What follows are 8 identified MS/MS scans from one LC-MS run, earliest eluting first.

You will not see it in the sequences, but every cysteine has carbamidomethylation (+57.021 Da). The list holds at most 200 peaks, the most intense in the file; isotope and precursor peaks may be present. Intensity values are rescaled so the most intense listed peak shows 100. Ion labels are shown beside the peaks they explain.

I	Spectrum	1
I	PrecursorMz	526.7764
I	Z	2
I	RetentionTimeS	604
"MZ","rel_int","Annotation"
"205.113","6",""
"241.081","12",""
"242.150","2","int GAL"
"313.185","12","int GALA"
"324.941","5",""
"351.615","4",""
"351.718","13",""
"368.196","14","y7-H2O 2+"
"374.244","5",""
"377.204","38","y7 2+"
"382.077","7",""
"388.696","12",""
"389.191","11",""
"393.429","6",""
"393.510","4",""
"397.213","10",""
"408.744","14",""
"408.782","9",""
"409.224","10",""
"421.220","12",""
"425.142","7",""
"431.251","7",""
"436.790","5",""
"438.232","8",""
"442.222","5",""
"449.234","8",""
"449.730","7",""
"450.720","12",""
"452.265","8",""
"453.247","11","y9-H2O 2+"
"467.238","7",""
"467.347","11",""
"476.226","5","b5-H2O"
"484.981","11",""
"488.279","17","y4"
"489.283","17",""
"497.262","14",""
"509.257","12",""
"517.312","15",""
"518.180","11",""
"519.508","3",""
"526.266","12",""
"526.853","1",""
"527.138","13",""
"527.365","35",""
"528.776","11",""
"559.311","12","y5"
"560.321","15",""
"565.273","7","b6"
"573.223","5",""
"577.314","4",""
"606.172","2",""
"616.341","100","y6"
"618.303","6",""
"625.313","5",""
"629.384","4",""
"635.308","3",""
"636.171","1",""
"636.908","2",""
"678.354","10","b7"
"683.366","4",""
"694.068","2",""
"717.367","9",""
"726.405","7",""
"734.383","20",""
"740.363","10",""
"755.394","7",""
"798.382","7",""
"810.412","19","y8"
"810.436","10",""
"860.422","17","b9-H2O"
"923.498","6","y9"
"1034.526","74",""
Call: ELGHGALAER
Estimated probability: 0.99
Modified residues: none
Molecular formula: C44H73N15O15
Precursor error: -2.7 ppm
Organism: Bos taurus
Order taken from the database: A8-R10

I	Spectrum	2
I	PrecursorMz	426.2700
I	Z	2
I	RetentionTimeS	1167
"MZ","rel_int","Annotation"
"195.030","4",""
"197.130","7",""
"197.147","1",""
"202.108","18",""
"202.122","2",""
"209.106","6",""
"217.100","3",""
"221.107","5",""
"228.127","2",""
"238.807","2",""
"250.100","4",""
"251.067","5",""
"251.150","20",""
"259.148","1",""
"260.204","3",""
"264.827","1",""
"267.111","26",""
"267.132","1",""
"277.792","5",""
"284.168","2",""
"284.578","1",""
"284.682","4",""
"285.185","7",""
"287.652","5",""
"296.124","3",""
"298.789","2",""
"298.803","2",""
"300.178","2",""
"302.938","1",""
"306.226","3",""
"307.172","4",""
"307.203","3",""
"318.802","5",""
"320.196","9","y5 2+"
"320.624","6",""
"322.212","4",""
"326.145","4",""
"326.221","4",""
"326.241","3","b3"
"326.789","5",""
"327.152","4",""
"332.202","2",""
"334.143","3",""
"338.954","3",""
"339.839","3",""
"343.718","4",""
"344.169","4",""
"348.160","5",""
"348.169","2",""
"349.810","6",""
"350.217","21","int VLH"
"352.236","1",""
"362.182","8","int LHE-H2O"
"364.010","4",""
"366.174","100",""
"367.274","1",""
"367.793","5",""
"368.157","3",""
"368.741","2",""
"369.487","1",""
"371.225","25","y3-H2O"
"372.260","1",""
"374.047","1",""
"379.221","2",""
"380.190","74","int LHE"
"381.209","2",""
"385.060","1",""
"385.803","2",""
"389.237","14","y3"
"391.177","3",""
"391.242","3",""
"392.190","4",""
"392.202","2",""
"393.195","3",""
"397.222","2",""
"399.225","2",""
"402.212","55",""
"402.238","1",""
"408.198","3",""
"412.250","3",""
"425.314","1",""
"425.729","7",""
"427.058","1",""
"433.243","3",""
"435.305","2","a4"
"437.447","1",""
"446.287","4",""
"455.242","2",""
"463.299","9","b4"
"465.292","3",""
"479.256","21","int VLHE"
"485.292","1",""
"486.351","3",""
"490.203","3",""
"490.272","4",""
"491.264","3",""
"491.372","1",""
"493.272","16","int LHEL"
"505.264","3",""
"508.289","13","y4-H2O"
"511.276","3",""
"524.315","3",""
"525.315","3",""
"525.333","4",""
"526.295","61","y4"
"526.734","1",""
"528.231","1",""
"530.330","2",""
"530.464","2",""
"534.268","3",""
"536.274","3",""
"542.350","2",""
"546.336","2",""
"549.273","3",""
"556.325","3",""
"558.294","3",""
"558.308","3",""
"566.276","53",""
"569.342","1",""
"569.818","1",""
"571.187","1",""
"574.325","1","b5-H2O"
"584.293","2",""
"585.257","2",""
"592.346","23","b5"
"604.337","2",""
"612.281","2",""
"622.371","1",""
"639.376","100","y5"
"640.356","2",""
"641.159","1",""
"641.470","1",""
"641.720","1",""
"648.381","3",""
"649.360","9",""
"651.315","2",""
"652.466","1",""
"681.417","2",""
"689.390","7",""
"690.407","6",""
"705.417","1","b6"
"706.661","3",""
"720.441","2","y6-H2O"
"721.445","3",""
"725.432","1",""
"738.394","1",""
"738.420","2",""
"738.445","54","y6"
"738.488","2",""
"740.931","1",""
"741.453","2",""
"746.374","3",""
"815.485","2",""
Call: LVLHELK
Estimated probability: 0.90
Modified residues: none
Molecular formula: C40H70N10O10
Precursor error: -2.6 ppm
Organism: Bos taurus
Order taken from the database: none

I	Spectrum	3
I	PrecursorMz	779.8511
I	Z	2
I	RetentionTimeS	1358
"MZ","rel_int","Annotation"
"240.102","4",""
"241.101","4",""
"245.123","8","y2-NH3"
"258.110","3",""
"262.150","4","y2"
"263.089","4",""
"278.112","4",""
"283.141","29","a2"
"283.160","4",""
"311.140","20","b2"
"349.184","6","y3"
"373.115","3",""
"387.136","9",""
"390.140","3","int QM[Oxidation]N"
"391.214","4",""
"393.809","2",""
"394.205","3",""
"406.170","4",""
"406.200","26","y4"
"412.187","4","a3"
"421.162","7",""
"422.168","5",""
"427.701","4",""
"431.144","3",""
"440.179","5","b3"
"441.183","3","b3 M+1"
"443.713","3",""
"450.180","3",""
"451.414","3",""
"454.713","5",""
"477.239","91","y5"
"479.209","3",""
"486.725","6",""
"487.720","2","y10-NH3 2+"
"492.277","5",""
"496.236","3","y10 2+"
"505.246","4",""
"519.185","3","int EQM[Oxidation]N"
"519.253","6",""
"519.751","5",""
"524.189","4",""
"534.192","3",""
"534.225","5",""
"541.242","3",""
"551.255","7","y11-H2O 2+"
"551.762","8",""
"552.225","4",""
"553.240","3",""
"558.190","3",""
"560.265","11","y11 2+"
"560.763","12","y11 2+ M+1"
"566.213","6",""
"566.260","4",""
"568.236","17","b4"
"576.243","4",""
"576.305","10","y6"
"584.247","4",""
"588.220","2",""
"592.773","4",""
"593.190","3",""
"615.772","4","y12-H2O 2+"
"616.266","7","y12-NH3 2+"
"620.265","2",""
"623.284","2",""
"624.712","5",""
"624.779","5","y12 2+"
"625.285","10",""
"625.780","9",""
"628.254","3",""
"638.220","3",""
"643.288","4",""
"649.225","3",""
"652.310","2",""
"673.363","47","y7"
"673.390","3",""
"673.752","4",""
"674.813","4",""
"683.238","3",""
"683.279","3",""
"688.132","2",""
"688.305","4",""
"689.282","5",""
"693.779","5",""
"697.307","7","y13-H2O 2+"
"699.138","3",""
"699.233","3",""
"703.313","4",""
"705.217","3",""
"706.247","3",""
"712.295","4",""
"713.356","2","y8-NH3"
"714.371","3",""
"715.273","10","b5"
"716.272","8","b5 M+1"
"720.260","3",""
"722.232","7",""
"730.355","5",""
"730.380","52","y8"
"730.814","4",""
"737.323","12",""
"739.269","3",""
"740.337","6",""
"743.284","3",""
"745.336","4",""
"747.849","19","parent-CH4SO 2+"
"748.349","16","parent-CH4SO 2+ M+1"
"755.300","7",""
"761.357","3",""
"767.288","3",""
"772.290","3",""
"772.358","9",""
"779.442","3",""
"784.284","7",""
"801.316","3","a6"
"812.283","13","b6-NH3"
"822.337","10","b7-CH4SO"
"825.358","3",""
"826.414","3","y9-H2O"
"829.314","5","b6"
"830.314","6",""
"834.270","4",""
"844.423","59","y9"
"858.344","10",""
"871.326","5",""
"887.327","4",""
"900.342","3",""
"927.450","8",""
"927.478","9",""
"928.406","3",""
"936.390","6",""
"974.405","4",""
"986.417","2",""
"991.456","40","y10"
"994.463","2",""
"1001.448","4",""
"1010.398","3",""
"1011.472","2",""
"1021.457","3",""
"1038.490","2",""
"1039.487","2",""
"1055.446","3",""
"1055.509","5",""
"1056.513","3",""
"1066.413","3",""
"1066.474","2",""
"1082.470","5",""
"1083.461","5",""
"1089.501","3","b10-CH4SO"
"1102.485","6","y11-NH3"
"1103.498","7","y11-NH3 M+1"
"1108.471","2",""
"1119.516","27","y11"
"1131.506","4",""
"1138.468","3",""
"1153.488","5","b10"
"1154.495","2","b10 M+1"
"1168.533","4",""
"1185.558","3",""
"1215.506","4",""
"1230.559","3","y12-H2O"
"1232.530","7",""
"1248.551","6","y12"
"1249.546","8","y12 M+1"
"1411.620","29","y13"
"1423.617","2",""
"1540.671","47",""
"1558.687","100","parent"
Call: FYEQM[Oxidation]NGPVAGSSR
Estimated probability: 0.99
Modified residues: oxidation on M5
Molecular formula: C66H99N19O23S
Precursor error: -0.3 ppm
Order taken from the database: S13-R14

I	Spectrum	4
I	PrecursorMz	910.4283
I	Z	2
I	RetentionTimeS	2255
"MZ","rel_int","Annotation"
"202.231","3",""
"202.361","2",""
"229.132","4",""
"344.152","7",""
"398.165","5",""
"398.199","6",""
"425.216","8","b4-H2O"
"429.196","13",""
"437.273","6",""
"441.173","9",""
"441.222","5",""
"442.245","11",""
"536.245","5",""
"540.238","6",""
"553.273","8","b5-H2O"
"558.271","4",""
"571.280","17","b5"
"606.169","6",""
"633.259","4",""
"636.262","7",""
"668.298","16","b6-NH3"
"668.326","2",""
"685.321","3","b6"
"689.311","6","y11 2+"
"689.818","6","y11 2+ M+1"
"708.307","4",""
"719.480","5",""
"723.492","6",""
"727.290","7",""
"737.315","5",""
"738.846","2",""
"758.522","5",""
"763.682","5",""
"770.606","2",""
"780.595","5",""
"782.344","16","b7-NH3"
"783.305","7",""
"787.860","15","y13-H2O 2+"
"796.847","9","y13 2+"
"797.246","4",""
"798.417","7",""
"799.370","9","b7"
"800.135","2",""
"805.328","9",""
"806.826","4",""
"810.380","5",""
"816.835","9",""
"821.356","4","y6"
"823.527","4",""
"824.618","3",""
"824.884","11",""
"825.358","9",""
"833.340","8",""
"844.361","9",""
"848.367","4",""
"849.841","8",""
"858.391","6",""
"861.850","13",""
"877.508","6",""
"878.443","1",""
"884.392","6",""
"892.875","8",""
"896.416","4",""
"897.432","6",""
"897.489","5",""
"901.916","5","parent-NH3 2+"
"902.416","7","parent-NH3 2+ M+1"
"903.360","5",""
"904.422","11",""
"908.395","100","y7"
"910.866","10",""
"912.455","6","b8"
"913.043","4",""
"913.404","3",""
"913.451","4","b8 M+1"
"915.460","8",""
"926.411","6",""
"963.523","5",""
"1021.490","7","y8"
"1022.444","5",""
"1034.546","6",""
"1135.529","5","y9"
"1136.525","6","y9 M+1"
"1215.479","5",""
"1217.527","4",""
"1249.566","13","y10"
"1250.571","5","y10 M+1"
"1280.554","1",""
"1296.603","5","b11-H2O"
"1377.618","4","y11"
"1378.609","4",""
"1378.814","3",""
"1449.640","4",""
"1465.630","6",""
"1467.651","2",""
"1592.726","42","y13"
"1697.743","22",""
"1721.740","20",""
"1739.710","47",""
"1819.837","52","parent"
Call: NIQSQNNISWEEETK
Estimated probability: 0.99
Modified residues: none
Molecular formula: C76H118N22O30
Precursor error: +2.0 ppm
Organism: Bos taurus
Order taken from the database: N1-I2, Q3-S4, W10-K15

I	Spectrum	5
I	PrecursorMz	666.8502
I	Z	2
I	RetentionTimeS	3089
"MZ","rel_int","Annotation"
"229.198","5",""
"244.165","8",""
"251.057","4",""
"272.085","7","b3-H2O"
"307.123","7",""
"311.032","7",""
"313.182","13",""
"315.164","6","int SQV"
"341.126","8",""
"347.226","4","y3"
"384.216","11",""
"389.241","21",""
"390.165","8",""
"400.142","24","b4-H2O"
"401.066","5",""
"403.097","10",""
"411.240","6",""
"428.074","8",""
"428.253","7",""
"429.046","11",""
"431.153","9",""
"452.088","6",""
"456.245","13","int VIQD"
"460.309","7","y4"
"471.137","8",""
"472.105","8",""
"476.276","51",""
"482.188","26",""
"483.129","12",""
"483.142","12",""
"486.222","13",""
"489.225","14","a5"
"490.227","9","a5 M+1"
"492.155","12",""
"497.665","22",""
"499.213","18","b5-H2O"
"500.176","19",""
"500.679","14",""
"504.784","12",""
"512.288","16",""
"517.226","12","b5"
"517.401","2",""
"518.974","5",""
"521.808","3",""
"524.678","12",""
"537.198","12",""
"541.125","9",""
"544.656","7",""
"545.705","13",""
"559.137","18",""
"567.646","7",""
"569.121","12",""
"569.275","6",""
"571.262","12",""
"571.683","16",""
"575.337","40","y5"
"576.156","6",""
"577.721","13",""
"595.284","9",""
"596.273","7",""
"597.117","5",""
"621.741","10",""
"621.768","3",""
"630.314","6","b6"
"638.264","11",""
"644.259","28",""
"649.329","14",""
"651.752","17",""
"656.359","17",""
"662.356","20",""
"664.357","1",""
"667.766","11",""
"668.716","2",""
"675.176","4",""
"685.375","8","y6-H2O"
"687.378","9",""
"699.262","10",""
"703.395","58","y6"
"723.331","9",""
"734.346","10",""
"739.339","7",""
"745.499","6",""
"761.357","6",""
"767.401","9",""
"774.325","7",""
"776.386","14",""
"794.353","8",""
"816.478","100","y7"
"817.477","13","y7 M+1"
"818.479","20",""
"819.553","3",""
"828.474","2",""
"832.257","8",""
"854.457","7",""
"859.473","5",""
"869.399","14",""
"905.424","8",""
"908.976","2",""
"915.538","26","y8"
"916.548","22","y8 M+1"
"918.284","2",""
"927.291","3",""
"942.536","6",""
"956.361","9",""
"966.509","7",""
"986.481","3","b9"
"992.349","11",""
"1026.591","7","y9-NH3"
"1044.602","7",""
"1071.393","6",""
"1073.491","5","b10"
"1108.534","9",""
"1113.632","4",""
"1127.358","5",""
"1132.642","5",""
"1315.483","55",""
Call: SDSQVIQDISLK
Estimated probability: 0.99
Modified residues: none
Molecular formula: C56H97N15O22
Precursor error: -5.6 ppm
Organism: Bos taurus
Order taken from the database: S1-Q4, L11-K12

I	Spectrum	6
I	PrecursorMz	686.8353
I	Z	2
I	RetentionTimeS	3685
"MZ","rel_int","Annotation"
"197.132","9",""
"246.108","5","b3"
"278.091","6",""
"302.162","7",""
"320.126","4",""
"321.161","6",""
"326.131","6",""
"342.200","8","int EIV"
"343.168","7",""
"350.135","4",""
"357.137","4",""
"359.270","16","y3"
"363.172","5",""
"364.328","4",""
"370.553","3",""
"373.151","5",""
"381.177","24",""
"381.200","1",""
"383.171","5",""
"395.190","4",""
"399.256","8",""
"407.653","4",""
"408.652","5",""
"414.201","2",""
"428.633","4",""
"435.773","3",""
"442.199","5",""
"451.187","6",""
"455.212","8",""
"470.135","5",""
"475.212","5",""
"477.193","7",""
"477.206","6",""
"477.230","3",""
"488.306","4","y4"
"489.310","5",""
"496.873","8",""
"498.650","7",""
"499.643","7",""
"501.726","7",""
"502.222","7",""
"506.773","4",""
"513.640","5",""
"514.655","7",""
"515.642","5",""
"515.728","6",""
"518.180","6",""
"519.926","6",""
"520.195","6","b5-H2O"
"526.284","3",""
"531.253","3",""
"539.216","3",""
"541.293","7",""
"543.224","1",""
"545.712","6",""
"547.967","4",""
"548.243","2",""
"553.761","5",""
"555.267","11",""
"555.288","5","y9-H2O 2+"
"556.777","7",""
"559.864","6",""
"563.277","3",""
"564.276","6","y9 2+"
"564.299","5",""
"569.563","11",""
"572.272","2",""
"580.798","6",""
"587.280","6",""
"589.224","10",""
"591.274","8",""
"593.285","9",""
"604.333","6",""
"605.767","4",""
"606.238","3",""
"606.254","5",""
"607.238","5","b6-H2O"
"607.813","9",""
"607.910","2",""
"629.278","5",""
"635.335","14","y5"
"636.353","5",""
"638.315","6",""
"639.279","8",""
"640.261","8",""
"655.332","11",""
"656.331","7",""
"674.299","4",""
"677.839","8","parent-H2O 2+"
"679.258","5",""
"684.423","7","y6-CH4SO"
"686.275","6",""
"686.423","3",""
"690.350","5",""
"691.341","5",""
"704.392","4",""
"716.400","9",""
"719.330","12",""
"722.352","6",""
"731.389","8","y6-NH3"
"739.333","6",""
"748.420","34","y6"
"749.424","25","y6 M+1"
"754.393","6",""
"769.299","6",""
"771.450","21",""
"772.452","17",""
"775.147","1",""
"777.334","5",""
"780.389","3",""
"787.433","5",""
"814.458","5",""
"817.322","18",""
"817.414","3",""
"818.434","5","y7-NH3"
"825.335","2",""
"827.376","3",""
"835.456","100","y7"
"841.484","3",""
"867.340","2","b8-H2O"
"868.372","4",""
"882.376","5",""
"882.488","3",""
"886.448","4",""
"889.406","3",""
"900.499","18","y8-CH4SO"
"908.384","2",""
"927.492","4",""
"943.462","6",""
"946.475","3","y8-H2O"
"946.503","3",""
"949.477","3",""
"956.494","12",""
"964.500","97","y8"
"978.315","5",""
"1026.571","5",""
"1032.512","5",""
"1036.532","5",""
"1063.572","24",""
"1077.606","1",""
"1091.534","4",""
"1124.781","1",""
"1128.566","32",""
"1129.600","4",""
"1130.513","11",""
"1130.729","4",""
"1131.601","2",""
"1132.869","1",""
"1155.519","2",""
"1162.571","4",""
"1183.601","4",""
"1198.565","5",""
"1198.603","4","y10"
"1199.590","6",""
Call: SSAYESLM[Oxidation]EIVK
Estimated probability: 0.99
Modified residues: oxidation on M8
Molecular formula: C59H97N13O22S
Precursor error: -2.3 ppm
Organism: Bos taurus
Order taken from the database: I10-K12

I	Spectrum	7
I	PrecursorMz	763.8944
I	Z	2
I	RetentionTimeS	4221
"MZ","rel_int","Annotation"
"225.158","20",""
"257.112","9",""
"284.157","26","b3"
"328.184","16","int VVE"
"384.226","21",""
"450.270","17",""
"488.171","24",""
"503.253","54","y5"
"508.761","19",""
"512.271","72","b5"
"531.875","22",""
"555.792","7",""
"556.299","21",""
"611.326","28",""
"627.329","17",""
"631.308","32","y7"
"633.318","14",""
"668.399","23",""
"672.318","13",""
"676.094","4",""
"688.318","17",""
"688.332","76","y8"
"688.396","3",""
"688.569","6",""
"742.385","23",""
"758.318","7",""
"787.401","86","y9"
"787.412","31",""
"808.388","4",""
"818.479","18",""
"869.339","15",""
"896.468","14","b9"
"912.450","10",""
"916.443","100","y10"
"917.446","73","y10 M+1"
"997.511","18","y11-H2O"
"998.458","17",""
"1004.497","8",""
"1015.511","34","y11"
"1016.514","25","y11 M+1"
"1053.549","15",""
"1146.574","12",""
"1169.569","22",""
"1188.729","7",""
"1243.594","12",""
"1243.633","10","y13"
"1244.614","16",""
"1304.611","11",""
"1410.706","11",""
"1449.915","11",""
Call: [Acetyl]-AAVVEVEVGAGAAGER
Estimated probability: 0.90
Modified residues: acetylation on the N-terminus
Molecular formula: C64H107N19O24
Precursor error: +0.4 ppm
Organism: Bos taurus
Order taken from the database: A1-V3, V4-E5, A10-G11, A12-R16

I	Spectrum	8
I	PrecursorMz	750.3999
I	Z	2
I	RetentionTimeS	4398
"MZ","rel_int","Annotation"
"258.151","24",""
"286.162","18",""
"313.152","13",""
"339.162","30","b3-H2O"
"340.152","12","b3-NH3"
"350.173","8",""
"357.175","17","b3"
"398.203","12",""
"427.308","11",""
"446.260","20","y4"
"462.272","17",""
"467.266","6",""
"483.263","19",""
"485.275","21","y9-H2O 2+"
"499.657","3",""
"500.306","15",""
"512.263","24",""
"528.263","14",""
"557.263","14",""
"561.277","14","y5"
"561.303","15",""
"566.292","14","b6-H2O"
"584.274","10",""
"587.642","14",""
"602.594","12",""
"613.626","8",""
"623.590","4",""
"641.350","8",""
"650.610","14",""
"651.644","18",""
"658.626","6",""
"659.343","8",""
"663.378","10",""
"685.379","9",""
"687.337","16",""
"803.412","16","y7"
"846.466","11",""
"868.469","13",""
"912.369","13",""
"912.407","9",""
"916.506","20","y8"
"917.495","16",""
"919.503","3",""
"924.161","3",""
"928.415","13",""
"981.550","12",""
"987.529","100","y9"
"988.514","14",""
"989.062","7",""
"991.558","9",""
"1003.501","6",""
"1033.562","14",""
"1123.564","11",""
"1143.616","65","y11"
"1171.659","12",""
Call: ENLGVALEIDGLEK
Estimated probability: 0.90
Modified residues: none
Molecular formula: C65H110N16O24
Precursor error: -1.8 ppm
Organism: Bos taurus
Order taken from the database: E1-L3, G4-V5, E8-I9, G11-K14

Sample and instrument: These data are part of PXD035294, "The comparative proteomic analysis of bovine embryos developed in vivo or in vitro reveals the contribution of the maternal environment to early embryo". Taxon: Bos taurus. Recorded for this sample: material: pool of 4 embryos; time: 8-12 cell stage. Proteolysis: trypsin. The instrument was timsTOF.